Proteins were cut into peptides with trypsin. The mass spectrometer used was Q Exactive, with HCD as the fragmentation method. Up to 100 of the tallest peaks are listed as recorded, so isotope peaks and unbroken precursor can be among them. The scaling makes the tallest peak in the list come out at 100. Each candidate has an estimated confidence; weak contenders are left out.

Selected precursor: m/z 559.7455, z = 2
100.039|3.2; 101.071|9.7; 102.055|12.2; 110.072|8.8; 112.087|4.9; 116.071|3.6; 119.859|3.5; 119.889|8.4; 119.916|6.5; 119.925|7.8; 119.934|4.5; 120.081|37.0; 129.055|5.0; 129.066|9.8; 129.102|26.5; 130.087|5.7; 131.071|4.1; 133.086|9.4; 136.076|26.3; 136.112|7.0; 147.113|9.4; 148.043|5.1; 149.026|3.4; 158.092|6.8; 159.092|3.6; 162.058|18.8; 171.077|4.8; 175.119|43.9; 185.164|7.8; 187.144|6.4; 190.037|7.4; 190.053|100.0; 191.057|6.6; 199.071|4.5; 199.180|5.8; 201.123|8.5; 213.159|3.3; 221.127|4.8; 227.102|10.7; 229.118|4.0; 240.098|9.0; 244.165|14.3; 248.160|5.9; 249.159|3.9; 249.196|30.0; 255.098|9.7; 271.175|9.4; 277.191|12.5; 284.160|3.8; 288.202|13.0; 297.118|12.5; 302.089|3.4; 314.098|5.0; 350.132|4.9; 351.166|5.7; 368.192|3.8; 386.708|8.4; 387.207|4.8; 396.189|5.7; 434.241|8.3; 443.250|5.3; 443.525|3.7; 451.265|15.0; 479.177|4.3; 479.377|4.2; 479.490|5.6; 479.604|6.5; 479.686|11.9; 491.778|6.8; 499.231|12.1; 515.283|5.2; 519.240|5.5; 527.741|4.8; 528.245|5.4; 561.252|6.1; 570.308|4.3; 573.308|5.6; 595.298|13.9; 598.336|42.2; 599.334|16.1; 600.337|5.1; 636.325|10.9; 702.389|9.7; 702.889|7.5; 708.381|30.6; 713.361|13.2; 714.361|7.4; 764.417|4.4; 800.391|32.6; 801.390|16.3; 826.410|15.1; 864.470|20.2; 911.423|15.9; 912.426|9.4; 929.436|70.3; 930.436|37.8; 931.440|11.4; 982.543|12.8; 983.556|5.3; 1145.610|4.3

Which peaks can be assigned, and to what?
| m/z | ion |
|---|---|
| 175.119 | y1 |
| 288.202 | y2 |
| 451.265 | y3 |
| 598.336 | y4 |
| 713.361 | y5 |
| 800.391 | y6 |
| 929.436 | y7 |
| 190.053 | b1 |
| 158.092 | y1-NH3 |
| 271.175 | y2-NH3 |
| 434.241 | y3-NH3 |
| 911.423 | y7-H2O |
| 255.098 | b2-CH4SO |
| 162.058 | a1 |
| 350.132 | int SDF |
| 479.177 | int ESDF |
| 102.055 | immonium E |
| 112.087 | immonium R-NH3 |
| 120.081 | immonium F |
| 136.076 | immonium Y |
| 191.057 | b1 iso1 |
| 714.361 | y5 iso1 |
| 801.390 | y6 iso1 |
| 912.426 | y7-H2O iso1 |
| 930.436 | y7 iso1 |
| 931.440 | y7 iso2 |

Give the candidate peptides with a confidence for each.
#1 (ac)-M(ox)ESDFYLR 99%

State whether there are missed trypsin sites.
Zero missed sites.

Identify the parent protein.
Protein mago nashi homolog (MAGOH, P61326), residues 1 to 8.

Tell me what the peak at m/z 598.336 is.
The peak at m/z 598.336 is assigned to y4, which represents the last 4 residues (FYLR), charge 1+.